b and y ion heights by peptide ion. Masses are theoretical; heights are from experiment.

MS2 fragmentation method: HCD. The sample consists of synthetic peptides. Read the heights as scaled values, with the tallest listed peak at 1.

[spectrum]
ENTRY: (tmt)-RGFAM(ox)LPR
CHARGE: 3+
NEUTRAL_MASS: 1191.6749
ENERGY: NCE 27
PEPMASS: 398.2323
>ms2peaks
136.589;0.047 [y2++]
175.119;0.500 [y1]
193.132;0.047 [y3++]
193.639;0.302 [b1++]
222.150;0.267 [b2++]
266.649;0.093 [y4++]
272.172;1.000 [y2]
295.684;0.163 [b3++]
302.168;0.058 [y5++]
331.203;0.244 [b4++]
385.256;0.930 [y3]
404.213;0.035 [y7++]
404.720;0.942 [b5++]
461.263;0.954 [b6++]
509.789;0.070 [b7++]
532.291;0.384 [y4]
603.328;0.128 [y5]
750.397;0.035 [y6]
807.418;0.035 [y7]
808.434;0.047 [b5]

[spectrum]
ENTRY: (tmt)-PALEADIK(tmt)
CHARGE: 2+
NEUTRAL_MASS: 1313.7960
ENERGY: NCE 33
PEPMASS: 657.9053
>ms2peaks
327.223;0.020 [b1]
376.276;0.370 [y1]
398.260;0.380 [b2]
489.360;1.000 [y2]
511.344;0.280 [b3]
604.387;0.130 [y3]
640.387;0.310 [b4]
675.424;0.250 [y4]
711.424;0.080 [b5]
804.466;0.160 [y5]
826.451;0.490 [b6]
917.551;0.080 [y6]
939.535;0.070 [b7]
988.588;0.050 [y7]

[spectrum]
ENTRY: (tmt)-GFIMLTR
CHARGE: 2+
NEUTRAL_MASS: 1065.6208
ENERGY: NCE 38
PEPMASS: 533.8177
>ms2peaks
175.119;1.000 [y1]
276.167;0.110 [y2]
287.192;0.160 [b1]
389.251;0.080 [y3]
434.260;0.440 [b2]
520.291;0.080 [y4]
547.344;0.940 [b3]
633.375;0.090 [y5]
678.385;0.950 [b4]
780.444;0.080 [y6]
791.469;0.280 [b5]
892.516;0.140 [b6]

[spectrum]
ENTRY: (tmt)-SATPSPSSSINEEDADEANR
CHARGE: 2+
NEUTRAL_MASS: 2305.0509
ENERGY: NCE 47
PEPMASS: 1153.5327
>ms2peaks
175.119;0.420 [y1]
289.162;0.070 [y2]
317.202;1.000 [b1]
360.199;0.310 [y3]
388.239;0.950 [b2]
489.242;0.530 [y4]
489.287;0.230 [b3]
604.269;0.050 [y5]
673.372;0.170 [b5]
675.306;0.360 [y6]
790.333;0.060 [y7]
857.457;0.020 [b7]
919.375;0.040 [y8]
944.489;0.020 [b8]
1031.521;0.020 [b9]
1048.418;0.020 [y9]
1162.461;0.030 [y10]
1275.545;0.010 [y11]

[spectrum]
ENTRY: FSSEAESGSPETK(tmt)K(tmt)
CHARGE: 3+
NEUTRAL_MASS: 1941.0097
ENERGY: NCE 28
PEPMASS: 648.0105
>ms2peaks
235.108;0.080 [b2]
376.276;0.030 [y1]
417.794;0.040 [y3++]
451.182;0.040 [b4]
522.219;0.020 [b5]
530.842;0.520 [y5++]
574.358;0.210 [y6++]
602.869;0.580 [y7++]
646.385;1.000 [y8++]
651.262;0.040 [b6]
710.906;0.820 [y9++]
738.294;0.030 [b7]
746.425;0.650 [y10++]
810.946;0.190 [y11++]
854.462;0.320 [y12++]
897.978;0.100 [y13++]

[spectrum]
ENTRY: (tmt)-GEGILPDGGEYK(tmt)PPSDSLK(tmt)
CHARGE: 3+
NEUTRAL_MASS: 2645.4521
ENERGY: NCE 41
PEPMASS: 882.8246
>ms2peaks
287.192;0.160 [b1]
376.276;0.490 [y1]
416.234;0.350 [b2]
438.255;0.040 [y6++]
473.256;0.790 [b3]
486.782;0.080 [y7++]
489.360;0.130 [y2]
576.392;0.530 [y3]
586.340;1.000 [b4]
665.411;0.030 [y8++]
691.419;0.090 [y4]
699.424;0.550 [b5]
746.942;0.020 [y9++]
778.451;0.110 [y5]
796.477;0.010 [b6]
837.959;0.040 [b12++]
868.485;0.030 [y12++]
875.504;0.260 [y6]
911.504;0.170 [b7]
968.525;0.020 [b8]
972.556;0.530 [y7]
978.528;0.020 [b15++]
1025.547;0.030 [b9]
1154.589;0.060 [b10]
1317.652;0.030 [b11]

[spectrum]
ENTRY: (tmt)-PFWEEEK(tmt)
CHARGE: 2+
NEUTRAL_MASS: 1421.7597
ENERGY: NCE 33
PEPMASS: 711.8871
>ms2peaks
327.223;0.070 [b1]
376.276;0.980 [y1]
474.291;0.960 [b2]
505.318;0.800 [y2]
634.361;0.870 [y3]
660.371;0.620 [b3]
763.404;1.000 [y4]
789.413;0.660 [b4]
918.456;0.440 [b5]
949.483;0.810 [y5]
1047.499;0.370 [b6]
1096.551;0.260 [y6]

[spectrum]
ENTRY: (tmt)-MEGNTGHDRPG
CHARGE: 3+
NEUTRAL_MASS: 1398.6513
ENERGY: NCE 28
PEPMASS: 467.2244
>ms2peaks
173.092;0.190 [y2]
291.143;1.000 [y5++]
319.654;0.330 [y6++]
329.193;0.300 [y3]
361.211;0.170 [b1]
370.178;0.280 [y7++]
444.220;0.850 [y4]
455.710;0.120 [y9++]
478.727;0.070 [b7++]
490.253;0.240 [b2]
520.231;0.060 [y10++]
547.275;0.460 [b3]
581.279;0.730 [y5]
614.291;0.130 [b9++]
638.300;0.850 [y6]
661.318;0.760 [b4]
739.348;0.140 [y7]
762.365;0.140 [b5]
819.387;0.440 [b6]

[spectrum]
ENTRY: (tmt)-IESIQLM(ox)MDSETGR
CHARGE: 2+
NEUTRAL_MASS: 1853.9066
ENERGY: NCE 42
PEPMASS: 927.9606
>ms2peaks
175.119;0.300 [y1]
232.140;0.140 [y2]
333.188;0.400 [y3]
343.254;0.390 [b1]
462.231;0.090 [y4]
472.297;0.500 [b2]
549.263;1.000 [y5]
559.329;0.640 [b3]
664.290;0.090 [y6]
672.413;0.340 [b4]
795.330;0.070 [y7]
800.472;0.540 [b5]
913.556;0.160 [b6]

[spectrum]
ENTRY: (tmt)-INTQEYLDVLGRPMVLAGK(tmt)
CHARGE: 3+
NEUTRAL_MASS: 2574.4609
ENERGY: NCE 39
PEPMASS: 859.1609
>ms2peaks
343.254;0.610 [b1]
376.276;0.520 [y1]
433.297;0.340 [y2]
457.297;0.290 [b2]
472.794;0.040 [y7++]
504.334;0.360 [y3]
550.844;0.030 [y8++]
558.345;0.150 [b3]
579.355;0.080 [y9++]
617.418;0.340 [y4]
635.897;0.080 [y10++]
685.431;1.000 [y11++]
686.403;0.270 [b4]
716.487;0.140 [y5]
742.945;0.080 [y12++]
799.487;0.080 [y13++]
815.446;0.410 [b5]
816.451;0.370 [b12++]
847.527;0.050 [y6]
881.018;0.140 [y14++]
930.498;0.030 [b14++]
944.580;0.580 [y7]
978.509;0.160 [b6]
980.032;0.030 [b15++]
1009.569;0.070 [y16++]
1036.574;0.040 [b16++]
1060.093;0.110 [y17++]
1091.593;0.080 [b7]
1100.604;0.040 [b18++]
1117.114;0.280 [y18++]
1157.703;0.050 [y9]
1206.620;0.450 [b8]
1270.787;0.030 [y10]
1305.689;0.090 [b9]
1369.855;0.040 [y11]
1418.773;0.060 [b10]
1484.882;0.030 [y12]

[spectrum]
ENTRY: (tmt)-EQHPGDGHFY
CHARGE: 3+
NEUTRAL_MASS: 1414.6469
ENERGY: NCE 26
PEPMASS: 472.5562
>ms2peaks
182.081;0.070 [y1]
312.669;0.130 [b3++]
329.150;0.210 [y2]
359.213;0.090 [b1]
361.195;0.020 [b4++]
389.706;0.010 [b5++]
396.669;0.510 [y7++]
447.219;0.070 [b6++]
465.199;0.040 [y8++]
466.208;0.020 [y3]
475.730;0.190 [b7++]
487.271;0.410 [b2]
523.230;0.020 [y4]
529.228;0.010 [y9++]
544.260;1.000 [b8++]
617.794;0.050 [b9++]
624.330;0.680 [b3]
638.257;0.030 [y5]
695.278;0.120 [y6]
792.331;0.310 [y7]
893.431;0.030 [b6]
950.453;0.080 [b7]